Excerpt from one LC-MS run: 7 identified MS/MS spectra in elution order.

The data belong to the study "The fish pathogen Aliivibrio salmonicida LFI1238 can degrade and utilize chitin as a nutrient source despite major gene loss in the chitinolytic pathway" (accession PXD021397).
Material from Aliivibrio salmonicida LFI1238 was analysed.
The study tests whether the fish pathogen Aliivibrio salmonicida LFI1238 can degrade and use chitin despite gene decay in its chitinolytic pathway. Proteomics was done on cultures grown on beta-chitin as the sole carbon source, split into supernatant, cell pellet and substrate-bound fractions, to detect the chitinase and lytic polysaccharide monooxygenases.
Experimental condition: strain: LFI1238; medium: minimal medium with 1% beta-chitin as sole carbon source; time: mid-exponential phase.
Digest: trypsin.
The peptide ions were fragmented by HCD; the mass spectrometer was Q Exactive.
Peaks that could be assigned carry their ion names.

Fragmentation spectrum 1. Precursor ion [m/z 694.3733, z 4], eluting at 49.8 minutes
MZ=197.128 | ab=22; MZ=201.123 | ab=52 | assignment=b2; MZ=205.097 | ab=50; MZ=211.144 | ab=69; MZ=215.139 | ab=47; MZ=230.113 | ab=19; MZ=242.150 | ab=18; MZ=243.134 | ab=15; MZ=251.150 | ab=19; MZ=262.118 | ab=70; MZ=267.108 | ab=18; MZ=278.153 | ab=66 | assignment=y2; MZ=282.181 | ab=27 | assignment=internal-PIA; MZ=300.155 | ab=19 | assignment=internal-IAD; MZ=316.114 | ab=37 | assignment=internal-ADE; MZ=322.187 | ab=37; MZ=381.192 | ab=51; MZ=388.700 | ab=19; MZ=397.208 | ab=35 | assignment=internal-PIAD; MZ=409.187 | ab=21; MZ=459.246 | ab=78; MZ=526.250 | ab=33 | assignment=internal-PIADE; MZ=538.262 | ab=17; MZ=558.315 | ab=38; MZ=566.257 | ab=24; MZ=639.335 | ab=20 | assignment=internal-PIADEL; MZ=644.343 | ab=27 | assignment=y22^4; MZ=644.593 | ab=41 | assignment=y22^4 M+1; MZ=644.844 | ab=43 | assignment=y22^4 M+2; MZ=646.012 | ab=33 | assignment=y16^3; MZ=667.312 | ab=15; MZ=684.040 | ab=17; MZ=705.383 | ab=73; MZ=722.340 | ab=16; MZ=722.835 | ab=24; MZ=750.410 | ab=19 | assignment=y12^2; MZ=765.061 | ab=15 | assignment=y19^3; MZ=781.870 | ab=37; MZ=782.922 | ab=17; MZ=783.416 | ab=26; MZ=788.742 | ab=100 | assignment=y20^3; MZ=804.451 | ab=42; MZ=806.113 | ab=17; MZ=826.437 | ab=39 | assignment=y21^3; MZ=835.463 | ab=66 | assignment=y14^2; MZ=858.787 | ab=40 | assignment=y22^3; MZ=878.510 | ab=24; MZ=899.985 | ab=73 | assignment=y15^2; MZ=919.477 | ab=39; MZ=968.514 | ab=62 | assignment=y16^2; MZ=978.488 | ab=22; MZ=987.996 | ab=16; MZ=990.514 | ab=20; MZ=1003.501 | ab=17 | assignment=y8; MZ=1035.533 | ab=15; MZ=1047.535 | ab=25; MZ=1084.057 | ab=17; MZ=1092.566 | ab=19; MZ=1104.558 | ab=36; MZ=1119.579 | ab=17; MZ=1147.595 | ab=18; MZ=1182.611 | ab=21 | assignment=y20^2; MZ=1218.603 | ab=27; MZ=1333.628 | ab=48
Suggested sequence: SLPIADELHEGLLQVRPQWNSLMK, probability 90%
Further peaks fit a co-eluting peptide: GFGFITQDNGGADVFVHFR, charge 3, m/z 695.34; its peaks: b2 205.097, b3 262.118, y2 322.187, b4 409.187, y3 459.246, y4 558.315, y5 705.383, y6 804.451, y7 919.477, y8 990.514, y9 1047.535, y10 1104.558, y11 1218.603, y12 1333.628

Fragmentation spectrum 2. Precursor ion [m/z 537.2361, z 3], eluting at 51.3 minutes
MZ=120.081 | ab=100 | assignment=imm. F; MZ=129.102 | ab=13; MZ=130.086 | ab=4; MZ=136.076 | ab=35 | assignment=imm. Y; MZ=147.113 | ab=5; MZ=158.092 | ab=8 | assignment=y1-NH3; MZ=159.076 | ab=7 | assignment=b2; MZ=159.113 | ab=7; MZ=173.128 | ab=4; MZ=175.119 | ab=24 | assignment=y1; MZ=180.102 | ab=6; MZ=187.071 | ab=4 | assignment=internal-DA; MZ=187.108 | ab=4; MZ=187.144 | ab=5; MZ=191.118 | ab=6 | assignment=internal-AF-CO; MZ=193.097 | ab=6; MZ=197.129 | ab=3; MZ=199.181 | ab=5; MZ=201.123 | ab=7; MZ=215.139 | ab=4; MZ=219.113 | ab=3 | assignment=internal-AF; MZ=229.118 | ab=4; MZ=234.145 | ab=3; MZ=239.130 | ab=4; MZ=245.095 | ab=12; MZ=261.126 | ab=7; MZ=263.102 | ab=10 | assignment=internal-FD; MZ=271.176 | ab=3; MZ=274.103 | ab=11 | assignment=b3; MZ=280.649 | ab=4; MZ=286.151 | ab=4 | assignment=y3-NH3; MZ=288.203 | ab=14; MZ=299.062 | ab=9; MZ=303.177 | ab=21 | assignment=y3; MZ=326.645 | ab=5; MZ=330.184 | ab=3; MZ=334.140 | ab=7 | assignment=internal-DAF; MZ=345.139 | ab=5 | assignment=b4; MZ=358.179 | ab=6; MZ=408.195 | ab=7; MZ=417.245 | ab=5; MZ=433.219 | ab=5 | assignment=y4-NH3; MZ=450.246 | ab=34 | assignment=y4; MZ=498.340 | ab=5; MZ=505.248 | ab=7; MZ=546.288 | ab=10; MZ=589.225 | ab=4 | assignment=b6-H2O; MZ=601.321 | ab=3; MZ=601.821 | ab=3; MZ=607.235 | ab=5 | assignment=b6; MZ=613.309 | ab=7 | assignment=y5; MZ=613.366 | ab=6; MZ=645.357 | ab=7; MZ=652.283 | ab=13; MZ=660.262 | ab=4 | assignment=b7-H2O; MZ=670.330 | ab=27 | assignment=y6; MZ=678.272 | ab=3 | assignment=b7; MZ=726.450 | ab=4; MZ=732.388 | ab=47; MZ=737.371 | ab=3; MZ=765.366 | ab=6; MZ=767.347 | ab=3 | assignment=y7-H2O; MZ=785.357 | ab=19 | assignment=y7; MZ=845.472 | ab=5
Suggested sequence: TGDAFDAFDGYFGAR, probability 99%
Further peaks fit a co-eluting peptide: IM(ox)FPM(ox)IISVEEIR, charge 3, m/z 537.28; its peaks: b2 261.126, y2 288.203, b3 408.195, y3 417.245, b4 505.248, y4 546.288, y5 645.357, b5 652.283, y6 732.388, b6 765.366, y7 845.472

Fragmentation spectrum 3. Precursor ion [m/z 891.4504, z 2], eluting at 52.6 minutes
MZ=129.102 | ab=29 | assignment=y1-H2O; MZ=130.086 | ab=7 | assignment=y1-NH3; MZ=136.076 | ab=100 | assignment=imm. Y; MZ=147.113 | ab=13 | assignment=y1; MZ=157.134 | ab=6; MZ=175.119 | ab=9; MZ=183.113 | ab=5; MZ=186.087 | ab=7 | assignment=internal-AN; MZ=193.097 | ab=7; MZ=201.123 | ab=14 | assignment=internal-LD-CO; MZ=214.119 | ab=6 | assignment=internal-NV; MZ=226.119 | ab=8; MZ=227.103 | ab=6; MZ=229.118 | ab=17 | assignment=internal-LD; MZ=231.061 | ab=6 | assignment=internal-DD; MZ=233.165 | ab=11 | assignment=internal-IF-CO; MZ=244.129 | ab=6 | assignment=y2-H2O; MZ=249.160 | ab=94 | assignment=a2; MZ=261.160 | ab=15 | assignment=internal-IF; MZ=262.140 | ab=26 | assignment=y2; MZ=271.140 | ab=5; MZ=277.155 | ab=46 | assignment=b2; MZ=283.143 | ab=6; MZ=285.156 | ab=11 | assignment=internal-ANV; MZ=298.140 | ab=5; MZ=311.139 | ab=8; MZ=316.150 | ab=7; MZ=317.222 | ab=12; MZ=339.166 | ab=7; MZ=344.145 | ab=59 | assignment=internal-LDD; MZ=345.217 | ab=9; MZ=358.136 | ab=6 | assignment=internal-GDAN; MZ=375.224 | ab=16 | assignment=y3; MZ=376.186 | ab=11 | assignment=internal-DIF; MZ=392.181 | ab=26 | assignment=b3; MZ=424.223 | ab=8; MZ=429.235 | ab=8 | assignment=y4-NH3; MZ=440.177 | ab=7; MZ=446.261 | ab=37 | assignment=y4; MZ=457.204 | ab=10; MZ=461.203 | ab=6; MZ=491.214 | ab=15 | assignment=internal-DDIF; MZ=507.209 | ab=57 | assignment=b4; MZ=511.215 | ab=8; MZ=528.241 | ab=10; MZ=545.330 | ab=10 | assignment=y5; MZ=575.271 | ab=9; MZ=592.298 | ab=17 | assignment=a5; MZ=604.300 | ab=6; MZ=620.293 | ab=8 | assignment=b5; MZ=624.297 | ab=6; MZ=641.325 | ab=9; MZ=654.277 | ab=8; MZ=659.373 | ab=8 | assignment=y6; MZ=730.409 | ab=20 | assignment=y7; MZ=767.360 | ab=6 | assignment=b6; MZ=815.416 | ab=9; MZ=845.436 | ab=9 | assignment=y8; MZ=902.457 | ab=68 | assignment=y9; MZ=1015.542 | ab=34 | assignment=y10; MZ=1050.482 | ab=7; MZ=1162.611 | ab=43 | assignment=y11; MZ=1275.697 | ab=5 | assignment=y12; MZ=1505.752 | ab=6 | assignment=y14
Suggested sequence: YLDDIFIGDANVAIDK, probability 99%

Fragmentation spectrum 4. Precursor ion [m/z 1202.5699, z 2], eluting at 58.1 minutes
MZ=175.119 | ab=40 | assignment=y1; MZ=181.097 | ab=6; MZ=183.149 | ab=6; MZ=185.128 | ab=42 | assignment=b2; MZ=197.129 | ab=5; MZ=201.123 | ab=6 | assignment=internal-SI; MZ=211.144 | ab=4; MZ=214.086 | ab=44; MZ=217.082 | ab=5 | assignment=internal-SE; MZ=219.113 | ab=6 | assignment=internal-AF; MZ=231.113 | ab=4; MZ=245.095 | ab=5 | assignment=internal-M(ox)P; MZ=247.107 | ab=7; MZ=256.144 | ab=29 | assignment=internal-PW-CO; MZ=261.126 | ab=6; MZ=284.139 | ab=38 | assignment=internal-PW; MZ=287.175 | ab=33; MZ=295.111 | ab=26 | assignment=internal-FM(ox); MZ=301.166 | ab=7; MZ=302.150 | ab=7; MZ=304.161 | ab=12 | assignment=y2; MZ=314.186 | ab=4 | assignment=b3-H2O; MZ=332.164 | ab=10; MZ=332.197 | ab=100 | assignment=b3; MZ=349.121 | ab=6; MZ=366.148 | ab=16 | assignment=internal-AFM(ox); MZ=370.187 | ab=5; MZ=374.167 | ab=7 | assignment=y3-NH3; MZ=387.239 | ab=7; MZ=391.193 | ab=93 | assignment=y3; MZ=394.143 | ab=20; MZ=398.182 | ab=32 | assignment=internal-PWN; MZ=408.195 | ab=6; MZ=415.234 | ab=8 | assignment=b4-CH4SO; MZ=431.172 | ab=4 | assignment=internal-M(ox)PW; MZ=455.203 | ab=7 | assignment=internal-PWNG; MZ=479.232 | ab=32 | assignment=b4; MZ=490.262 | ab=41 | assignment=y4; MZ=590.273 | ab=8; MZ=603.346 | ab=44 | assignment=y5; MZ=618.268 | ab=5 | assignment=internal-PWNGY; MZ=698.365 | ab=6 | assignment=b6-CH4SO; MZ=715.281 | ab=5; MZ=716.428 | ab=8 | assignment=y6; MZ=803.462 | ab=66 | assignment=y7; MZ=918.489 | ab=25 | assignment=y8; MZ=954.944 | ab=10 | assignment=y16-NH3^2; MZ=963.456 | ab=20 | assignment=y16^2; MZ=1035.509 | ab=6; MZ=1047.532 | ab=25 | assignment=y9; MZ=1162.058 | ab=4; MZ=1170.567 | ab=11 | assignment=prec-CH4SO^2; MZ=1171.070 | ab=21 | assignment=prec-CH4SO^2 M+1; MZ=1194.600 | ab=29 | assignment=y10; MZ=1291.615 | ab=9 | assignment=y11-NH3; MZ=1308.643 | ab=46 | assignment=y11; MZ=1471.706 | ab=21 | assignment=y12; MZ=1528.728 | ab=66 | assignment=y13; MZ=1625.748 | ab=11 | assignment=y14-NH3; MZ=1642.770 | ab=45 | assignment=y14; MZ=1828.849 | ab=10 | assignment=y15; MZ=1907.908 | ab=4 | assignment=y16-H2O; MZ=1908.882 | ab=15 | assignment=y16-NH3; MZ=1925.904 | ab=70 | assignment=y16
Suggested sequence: IAFM(ox)PWNGYNFEDSILVSER, probability 99%

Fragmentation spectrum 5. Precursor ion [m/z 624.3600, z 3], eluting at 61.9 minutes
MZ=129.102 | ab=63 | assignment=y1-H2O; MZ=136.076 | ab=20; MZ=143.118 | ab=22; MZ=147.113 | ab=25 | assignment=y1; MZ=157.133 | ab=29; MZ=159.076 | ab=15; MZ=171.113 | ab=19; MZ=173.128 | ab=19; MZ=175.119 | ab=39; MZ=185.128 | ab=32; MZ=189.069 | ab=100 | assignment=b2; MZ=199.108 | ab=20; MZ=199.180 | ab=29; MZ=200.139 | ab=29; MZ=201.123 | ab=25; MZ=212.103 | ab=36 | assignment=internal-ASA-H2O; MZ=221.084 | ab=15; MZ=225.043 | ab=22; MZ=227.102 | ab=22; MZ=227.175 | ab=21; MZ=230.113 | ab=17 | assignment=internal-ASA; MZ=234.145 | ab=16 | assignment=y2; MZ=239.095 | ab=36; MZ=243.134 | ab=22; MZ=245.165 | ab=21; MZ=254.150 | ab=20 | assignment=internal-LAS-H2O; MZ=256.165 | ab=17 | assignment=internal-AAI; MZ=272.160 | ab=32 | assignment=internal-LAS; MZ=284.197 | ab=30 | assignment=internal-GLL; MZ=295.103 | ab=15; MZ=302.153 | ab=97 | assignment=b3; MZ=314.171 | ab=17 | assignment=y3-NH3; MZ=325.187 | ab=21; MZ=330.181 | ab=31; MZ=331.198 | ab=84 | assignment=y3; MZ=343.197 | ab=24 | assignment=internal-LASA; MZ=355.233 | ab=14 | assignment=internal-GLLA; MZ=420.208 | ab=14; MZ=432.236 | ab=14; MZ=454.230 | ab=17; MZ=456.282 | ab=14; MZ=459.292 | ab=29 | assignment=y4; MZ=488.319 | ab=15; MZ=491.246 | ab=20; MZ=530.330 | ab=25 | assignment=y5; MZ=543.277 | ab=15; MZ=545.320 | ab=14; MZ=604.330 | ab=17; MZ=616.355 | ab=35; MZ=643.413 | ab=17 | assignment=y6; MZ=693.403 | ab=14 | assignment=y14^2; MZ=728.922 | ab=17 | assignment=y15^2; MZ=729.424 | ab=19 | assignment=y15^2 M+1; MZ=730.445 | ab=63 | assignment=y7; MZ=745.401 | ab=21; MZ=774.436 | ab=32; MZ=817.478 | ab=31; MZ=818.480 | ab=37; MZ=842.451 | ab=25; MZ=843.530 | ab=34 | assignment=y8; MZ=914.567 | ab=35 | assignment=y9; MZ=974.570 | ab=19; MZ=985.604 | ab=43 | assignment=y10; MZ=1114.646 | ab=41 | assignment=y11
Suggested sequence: MGLLASALEAAISLAKPSK, probability 99%

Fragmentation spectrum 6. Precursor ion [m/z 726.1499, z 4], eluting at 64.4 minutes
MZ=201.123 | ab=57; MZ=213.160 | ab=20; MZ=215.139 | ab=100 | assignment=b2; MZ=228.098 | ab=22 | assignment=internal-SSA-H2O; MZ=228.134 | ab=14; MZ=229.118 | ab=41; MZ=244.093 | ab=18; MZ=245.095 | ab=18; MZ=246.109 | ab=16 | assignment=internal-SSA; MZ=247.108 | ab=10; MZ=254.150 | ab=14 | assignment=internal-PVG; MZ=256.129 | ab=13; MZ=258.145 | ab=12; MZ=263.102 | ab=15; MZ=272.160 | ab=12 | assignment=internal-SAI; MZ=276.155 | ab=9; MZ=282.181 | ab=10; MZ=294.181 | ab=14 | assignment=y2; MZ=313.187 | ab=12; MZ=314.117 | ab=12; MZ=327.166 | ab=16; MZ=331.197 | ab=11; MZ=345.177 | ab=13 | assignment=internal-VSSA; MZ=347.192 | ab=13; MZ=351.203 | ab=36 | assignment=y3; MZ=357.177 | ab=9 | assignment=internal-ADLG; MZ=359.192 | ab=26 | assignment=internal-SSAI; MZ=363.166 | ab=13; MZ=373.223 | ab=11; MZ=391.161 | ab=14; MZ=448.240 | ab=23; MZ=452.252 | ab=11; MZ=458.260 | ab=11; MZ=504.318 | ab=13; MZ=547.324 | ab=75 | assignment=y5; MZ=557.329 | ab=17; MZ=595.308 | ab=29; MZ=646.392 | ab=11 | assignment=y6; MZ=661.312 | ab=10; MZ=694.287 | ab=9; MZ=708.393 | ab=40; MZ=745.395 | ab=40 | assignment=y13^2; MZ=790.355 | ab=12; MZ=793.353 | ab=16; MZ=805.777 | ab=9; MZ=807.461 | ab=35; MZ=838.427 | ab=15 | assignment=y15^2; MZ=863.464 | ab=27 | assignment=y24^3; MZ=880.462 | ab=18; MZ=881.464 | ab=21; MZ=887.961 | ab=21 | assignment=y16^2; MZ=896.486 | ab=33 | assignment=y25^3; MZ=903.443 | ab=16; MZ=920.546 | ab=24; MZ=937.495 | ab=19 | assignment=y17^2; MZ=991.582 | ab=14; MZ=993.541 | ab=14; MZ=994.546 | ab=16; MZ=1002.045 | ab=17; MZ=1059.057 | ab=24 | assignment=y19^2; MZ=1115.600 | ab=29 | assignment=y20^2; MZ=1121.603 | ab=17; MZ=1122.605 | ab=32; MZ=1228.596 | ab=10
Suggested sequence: TLVSSAIIDKVVADLGRDLC(cam)EVPVGFK, probability 90%
Further peaks fit a co-eluting peptide: QYAPM(ox)SVFDQALVIFTAEK, charge 3, m/z 725.37; its peaks: y2 276.155, y3 347.192, b3 363.166, y4 448.240, y5 595.308, b6 694.287, y6 708.393, b7 793.353, y7 807.461, y8 920.546, y9 991.582

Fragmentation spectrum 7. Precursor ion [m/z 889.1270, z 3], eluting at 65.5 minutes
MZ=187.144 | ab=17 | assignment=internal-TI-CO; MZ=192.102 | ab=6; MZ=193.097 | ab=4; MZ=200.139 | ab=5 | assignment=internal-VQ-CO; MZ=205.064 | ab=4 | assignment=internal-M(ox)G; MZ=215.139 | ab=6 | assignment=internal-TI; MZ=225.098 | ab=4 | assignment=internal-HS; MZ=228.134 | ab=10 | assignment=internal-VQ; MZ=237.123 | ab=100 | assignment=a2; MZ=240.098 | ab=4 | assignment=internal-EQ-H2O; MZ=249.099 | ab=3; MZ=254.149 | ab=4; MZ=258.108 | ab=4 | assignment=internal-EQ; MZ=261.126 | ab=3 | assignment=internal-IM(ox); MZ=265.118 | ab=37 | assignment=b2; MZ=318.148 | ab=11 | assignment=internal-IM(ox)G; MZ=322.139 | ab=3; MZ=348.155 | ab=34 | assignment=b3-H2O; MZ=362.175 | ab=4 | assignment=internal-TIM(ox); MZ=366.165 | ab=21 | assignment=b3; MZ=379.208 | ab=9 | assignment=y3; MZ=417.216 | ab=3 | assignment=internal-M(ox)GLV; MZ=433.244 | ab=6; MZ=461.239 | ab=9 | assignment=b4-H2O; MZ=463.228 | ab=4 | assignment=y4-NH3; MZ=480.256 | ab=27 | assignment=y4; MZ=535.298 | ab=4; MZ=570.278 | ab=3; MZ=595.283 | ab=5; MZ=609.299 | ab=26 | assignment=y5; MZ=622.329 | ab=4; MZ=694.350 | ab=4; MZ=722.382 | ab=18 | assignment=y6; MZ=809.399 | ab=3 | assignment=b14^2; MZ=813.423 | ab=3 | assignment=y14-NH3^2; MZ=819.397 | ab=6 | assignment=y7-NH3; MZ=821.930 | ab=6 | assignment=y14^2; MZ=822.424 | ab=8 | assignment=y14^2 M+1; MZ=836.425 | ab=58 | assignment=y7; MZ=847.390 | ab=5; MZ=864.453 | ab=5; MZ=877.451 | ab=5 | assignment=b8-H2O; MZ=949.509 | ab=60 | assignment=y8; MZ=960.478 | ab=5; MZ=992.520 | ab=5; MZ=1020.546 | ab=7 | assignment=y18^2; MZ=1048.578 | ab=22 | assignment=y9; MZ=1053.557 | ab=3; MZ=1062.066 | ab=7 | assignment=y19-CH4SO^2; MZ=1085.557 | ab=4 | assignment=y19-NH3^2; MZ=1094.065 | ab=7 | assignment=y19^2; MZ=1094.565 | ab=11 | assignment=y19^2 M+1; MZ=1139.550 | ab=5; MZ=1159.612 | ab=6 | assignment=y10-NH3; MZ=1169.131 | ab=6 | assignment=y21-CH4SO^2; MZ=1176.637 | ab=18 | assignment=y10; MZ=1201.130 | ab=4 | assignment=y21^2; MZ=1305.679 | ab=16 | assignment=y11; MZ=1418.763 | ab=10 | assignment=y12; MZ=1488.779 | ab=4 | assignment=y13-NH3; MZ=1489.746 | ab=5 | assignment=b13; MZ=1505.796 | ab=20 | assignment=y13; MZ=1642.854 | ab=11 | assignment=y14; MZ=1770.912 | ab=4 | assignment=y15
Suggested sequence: TYTIM(ox)GLVQHSLEQVINIETGFR, probability 99%